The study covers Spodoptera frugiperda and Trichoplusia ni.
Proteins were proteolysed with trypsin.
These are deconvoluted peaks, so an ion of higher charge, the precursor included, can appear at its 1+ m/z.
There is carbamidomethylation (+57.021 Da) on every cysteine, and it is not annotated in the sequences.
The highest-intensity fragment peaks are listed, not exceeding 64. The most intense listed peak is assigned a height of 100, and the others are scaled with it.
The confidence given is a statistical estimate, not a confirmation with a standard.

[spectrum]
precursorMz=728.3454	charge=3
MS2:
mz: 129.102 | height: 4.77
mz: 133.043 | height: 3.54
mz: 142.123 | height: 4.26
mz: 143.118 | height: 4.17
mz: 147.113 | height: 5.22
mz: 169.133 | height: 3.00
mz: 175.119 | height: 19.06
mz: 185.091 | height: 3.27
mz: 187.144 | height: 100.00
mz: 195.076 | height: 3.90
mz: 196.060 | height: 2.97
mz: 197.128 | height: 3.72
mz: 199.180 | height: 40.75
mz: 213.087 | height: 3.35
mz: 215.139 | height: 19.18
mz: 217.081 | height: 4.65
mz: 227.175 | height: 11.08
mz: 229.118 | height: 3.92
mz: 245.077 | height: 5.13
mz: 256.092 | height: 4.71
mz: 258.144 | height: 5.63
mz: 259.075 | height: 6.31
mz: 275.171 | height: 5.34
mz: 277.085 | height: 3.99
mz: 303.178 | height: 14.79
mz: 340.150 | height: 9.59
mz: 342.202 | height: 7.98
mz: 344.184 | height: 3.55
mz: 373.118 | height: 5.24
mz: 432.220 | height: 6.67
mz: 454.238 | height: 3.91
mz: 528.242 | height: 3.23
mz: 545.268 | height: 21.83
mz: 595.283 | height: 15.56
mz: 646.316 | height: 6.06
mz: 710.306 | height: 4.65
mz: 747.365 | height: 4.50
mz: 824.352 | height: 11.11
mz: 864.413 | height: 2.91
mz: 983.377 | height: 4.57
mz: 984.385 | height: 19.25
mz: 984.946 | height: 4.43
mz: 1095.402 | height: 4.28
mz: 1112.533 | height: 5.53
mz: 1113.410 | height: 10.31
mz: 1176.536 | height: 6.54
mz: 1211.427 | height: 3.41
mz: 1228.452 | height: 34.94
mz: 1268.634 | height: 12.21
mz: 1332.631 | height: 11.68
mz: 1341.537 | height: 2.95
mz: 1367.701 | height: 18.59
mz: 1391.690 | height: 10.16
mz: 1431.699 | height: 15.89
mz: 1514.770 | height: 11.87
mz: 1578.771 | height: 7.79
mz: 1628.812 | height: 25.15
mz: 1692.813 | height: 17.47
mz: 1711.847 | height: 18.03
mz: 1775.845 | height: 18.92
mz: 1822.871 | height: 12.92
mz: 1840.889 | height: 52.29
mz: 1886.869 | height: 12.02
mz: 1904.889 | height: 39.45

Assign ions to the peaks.
y1 +R 175.119, y5 545.268, y6 +T 646.316, y7 +T 747.365, y11 1176.536, y12 +R 1332.631, y13 +V 1431.699, y14 +F 1578.771, y15 +N 1692.813, y17^2 +EM[Oxidation] 984.946, b2 +TI 215.139, b3 +E 344.184, y5-17 528.242, y11-64 1112.533, y12-64 1268.634, y13-64 1367.701, y14-64 1514.770, y15-64 1628.812, y16-64 1775.845, y17-64 1904.889, b2-18 197.128, a2 187.144

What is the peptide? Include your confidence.
TIEM[Oxidation]NFVRPQGM[Oxidation]TTPSGER
Estimated probability: 0.99
Alternative assignments: none

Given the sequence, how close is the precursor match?
The theoretical m/z is 728.3455, which gives an error of -0.1 ppm.